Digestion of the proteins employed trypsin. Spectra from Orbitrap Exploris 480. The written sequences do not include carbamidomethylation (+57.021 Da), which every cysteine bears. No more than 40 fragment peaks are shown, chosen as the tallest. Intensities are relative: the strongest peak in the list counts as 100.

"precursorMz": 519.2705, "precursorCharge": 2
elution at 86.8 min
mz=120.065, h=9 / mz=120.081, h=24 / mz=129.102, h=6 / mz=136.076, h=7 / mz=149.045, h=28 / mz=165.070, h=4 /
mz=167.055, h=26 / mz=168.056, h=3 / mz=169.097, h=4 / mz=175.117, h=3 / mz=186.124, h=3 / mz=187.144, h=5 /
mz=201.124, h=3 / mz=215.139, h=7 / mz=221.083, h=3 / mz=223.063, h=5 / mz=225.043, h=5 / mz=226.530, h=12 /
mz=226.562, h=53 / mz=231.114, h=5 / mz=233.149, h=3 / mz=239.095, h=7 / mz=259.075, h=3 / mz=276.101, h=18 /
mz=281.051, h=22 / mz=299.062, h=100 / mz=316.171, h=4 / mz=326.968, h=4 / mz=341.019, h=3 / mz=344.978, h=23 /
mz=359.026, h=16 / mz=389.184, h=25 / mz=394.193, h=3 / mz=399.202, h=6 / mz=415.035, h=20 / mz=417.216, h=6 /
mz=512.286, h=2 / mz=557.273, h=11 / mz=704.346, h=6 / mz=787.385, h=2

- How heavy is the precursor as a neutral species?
  1036.526 Da [(m/z − 1.00728) × 2].

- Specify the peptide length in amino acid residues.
  The peptide has 9 residues.

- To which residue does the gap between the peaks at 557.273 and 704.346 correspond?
  That is a gap of 147.073, so it matches phenylalanine (F) (residue mass 147.068).

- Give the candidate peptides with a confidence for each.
  1. M(+15.99)QLPAFTLT, secure

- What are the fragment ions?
  120.065 -> y1, 120.081 -> Imm-F, 215.139 -> y2-H2O, 233.149 -> y2, 259.075 -> b2-NH3, 276.101 -> b2, 389.184 -> b3, 417.216 -> internal-PAFT, 557.273 -> b5, 704.346 -> b6, 787.385 -> b7-H2O

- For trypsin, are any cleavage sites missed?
  None were missed.

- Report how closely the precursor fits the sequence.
  +0.1 ppm, based on a calculated m/z of 519.2704.

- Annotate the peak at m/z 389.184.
  You are looking at b3 at m/z 389.184, which corresponds to the first 3 residues (MQL), charge 1+.

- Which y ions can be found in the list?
  y1 and y2.